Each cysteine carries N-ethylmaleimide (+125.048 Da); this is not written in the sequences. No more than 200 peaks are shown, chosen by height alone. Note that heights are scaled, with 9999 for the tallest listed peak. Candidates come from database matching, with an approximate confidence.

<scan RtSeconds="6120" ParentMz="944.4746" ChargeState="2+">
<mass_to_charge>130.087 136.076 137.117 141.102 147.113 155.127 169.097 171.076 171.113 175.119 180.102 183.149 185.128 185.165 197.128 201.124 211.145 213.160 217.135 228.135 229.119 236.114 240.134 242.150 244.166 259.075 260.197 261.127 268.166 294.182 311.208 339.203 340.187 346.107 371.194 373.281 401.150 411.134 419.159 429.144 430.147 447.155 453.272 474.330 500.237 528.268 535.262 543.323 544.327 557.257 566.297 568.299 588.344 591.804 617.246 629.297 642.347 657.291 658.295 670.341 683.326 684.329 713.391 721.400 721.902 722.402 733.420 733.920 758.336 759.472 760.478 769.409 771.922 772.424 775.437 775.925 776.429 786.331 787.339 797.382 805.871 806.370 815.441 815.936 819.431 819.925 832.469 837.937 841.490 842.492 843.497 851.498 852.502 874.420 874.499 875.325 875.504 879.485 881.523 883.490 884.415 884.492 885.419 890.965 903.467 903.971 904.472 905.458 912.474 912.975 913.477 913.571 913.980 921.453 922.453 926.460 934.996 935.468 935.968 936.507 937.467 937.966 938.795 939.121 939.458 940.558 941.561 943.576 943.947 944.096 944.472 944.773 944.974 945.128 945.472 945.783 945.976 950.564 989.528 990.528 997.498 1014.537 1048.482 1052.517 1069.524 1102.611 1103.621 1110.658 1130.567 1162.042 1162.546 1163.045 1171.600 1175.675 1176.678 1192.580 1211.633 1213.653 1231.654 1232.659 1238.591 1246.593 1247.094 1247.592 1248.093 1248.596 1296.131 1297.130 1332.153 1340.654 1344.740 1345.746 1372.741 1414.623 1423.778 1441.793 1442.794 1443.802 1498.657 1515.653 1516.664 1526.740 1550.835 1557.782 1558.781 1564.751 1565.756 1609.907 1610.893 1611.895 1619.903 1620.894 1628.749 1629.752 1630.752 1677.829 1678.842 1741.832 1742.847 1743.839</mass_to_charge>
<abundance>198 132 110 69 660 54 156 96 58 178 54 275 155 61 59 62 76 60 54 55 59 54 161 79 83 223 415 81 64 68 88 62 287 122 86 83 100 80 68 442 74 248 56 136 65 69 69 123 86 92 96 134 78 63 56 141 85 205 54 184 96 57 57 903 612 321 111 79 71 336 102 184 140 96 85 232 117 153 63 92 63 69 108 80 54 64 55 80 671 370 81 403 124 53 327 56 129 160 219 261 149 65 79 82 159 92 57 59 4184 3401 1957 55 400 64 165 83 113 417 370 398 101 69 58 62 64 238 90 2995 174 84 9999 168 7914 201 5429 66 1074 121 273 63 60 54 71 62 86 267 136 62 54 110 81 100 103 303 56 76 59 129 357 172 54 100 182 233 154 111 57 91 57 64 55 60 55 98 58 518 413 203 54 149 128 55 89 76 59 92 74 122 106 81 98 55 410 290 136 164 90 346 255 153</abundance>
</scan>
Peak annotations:
m/z 130.09: y1-NH3
m/z 147.11: y1
m/z 259.08: b2
m/z 260.20: y2
m/z 340.19: PIE internal
m/z 346.11: b3
m/z 373.28: y3
m/z 419.16: a4
m/z 429.14: b4-H2O
m/z 430.15: b4-H2O 13C
m/z 447.16: b4
m/z 453.27: PIEL internal
m/z 474.33: y4
m/z 568.30: PIELD internal
m/z 629.30: a6
m/z 657.29: b6
m/z 658.30: b6 13C
m/z 683.33: PIELDD internal
m/z 684.33: PIELDD internal 13C
m/z 721.40: y12 2+
m/z 721.90: y12 2+ 13C
m/z 722.40: y12 2+ 13C2
m/z 758.34: b13 2+
m/z 759.47: y6
m/z 760.48: y6 13C
m/z 771.92: y13 2+
m/z 772.42: y13 2+ 13C
m/z 786.33: b7
m/z 787.34: b7 13C
m/z 805.87: b14-H2O 2+
m/z 806.37: b14-NH3 2+
m/z 815.44: y14 2+
m/z 815.94: y14 2+ 13C
m/z 874.50: y7
m/z 875.50: y7 13C
m/z 912.47: p-CH4SO 2+
m/z 912.98: p-CH4SO 2+ 13C
m/z 913.48: p-CH4SO 2+ 13C2
m/z 913.98: p-CH4SO 2+ 13C3
m/z 935.47: p-H2O 2+
m/z 935.97: p-H2O 2+ 13C
m/z 944.47: p 2+
m/z 944.97: p 2+ 13C
m/z 945.47: p 2+ 13C2
m/z 945.98: p 2+ 13C3
m/z 989.53: y8
m/z 990.53: y8 13C
m/z 1102.61: y9
m/z 1103.62: y9 13C
m/z 1213.65: y10-H2O
m/z 1231.65: y10
m/z 1232.66: y10 13C
m/z 1344.74: y11
m/z 1345.75: y11 13C
m/z 1414.62: b12
m/z 1423.78: y12-H2O
m/z 1441.79: y12
m/z 1442.79: y12 13C
m/z 1443.80: y12 13C2
m/z 1515.65: b13
m/z 1516.66: b13 13C
m/z 1564.75: b14-CH4SO
m/z 1565.76: b14-CH4SO 13C
m/z 1628.75: b14
m/z 1629.75: b14 13C
m/z 1630.75: b14 13C2
m/z 1677.83: b15-CH4SO
m/z 1678.84: b15-CH4SO 13C
m/z 1741.83: b15
m/z 1742.85: b15 13C
m/z 1743.84: b15 13C2
Sequence: (pyro)-QM(ox)STPIELDDRETLIK [0.99]
Mods: cyclisation to pyroglutamate on the N-terminus and oxidation on M2 | Elemental formula: C80H134N20O30S | Theoretical neutral mass: 1886.9295 Da | Matched intensity: 74% | Protein match: T-complex protein 1 subunit delta (CCT4, Q9VK69) | Protein positions: 143-158 | Organism: Drosophila melanogaster | Neutral mass: 1886.935 Da

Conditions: The sample derives from Drosophila melanogaster. Sample details: strain: S2R+; material: cells; silac mix: Hakai knockdown (heavy) vs lacZ control knockdown (light), forward. The enzyme used for digestion was trypsin. MS2 spectra: HCD, acquired on Q Exactive Plus.